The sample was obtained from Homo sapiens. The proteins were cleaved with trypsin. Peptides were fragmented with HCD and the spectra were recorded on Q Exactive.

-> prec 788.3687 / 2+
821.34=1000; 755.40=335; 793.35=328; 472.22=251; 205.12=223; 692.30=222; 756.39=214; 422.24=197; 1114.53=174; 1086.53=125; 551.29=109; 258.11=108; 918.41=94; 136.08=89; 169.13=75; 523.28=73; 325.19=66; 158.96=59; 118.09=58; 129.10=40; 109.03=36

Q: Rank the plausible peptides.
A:
#1 ERADGYEPPVQESV - 0.99

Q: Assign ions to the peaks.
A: 118.09: y1, 136.08: Imm-Y, 205.12: y2, 258.11: int(QE), 325.19: int(PVQ), 422.24: int(PPVQ), 472.22: b4, 692.30: b6, 755.40: y7, 793.35: a7, 821.34: b7, 918.41: b8, 1086.53: y10-H2O, 1114.53: b10

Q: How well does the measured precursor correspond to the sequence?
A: From the calculated m/z, 788.3679, an error of +1.0 ppm follows.